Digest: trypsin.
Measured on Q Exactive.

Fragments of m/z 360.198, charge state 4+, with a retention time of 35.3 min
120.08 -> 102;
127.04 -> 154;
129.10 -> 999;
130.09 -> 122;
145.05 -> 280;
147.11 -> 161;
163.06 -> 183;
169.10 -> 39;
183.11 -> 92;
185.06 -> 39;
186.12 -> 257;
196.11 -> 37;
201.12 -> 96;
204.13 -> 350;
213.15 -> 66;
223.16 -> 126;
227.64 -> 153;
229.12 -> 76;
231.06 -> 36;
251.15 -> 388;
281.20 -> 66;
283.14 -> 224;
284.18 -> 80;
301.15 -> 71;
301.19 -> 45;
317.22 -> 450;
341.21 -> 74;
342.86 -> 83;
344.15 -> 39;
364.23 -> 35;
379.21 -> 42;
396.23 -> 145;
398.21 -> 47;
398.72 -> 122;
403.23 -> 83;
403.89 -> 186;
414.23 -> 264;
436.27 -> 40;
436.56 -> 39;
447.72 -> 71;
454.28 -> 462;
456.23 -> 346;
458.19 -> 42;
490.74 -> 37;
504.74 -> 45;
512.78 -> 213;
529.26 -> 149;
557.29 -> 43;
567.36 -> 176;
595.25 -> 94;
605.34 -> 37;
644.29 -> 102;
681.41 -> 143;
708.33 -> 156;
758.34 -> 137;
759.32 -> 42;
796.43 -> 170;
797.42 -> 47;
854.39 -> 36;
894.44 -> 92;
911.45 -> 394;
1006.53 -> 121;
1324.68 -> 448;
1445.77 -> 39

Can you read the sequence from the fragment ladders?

Converting the precursor at m/z 360.198 (4+) to neutral mass gives 1436.763 Da.

y series (read from the C-terminus; start 19.018, water plus a proton):
y1 147.11: +128.09 = K
y2 204.13: +57.02 = G
y3 317.22: +113.09 = L/I
y4 454.28: +137.06 = H
y5 567.36: +113.08 = L/I
y6 681.41: +114.05 = N
y7 796.43: +115.02 = D
y8 911.45: +115.02 = tentatively D
y(n) 1324.68: +413.23 = an unresolved gap
Intact peptide (MH+) less the final y ion: 113.09 = L/I

In the b series, reading runs from the N-terminus and begins at a proton (1.007):
b2 229.12: +228.11 = perhaps D + L/I, or E + V, or M + P (order unknown)
b4 414.23: +185.11 = perhaps G + K (order unknown)

b 229.12 plus y 1324.68 differs from the neutral mass plus two protons by 115.02 = D
b 414.23 plus y 911.45 differs from the neutral mass plus two protons by 113.10 = L/I

From these steps alone: LD(185.11 Da)L(115.02 Da)DNLHLGK. I and L are not distinguished.

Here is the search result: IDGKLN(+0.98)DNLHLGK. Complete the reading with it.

185.11: GK, 185.116 by calculation
115.02: N(+0.98), 115.027 by calculation
Total: 1436.762 Da calculated, 1436.763 Da from the precursor.

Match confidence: 99%
Explained peaks: 147.11 is y1 | 204.13 is y2 | 317.22 is y3 | 454.28 is y4 | 227.64 is y4 2+ | 567.36 is y5 | 284.18 is y5 2+ | 681.41 is y6 | 341.21 is y6 2+ | 796.43 is y7 | 398.72 is y7 2+ | 911.45 is y8 | 456.23 is y8 2+ | 512.78 is y9 2+ | 605.34 is y11 2+ | 403.89 is y11 3+ | 1324.68 is y12 | 229.12 is b2 | 414.23 is b4 | 129.10 is y1-H2O | 130.09 is y1-NH3 | 186.12 is y2-H2O | 436.27 is y4-H2O | 894.44 is y8-NH3 | 447.72 is y8-NH3 2+ | 1006.53 is y9-H2O | 396.23 is b4-H2O | 854.39 is b8-NH3 | 201.12 is a2 | 223.16 is int LH-CO | 231.06 is int N(+0.98)D | 251.15 is int LH | 301.15 is int DGK | 344.15 is int LN(+0.98)D | 364.23 is int LHL | 458.19 is int LN(+0.98)DN